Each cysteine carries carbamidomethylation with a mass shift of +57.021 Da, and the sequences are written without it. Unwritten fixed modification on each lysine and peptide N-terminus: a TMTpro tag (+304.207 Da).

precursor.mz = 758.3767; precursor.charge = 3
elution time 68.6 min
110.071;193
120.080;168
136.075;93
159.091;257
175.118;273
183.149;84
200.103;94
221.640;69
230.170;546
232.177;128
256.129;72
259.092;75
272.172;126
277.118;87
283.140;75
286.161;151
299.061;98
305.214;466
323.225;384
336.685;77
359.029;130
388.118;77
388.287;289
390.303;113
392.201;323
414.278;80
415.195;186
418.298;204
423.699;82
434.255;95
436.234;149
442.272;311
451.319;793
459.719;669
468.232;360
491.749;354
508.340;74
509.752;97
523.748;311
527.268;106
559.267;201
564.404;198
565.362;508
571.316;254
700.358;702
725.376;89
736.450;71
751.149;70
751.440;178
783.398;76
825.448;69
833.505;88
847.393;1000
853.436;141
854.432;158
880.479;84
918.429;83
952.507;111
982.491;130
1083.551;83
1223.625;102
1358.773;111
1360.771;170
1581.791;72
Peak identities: imm. H at 110.07; imm. F at 120.08; imm. W at 159.09; AQ internal at 200.10; b1++ at 221.64; EE internal at 259.09; FE internal at 277.12; b2++ at 286.16; intact tag at 305.21; a1 at 414.28; b4-H2O++ at 415.20; b1 at 442.27; y1 at 451.32; b5++ at 459.72; b6++ at 523.75; b7++ at 559.27; y2 at 565.36; b2 at 571.32; b3 at 700.36; y3 at 751.44; b4-CH4SO at 783.40; b4 at 847.39; b5-CH4SO at 854.43; y4 at 880.48; b5 at 918.43; b6-CH4SO at 982.49
Possible sequences:
#1 HEEM(ox)AQAFEEWNK | 0.99
Modifications: oxidation on M4
Elemental formula: C88[13C]14H151N21[15N]4O31S
Calculated monoisotopic mass: 2272.1080 Da
Precursor mass error: +0.1 ppm
Matched intensity: 56%
Cleavages seen: 11 of 12
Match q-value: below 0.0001
Protein: 6-phosphogluconate dehydrogenase, decarboxylating (Pgd, Q9DCD0)
Location: 213-225
Taxon: Mus musculus

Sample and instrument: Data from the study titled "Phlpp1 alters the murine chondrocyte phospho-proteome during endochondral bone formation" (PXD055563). Source species: Mus musculus. Recorded for this sample: material: chondrocytes; extract: total protein (unenriched); fraction: 05. Protein cleavage by trypsin. The peptides were measured on Orbitrap Fusion Lumos.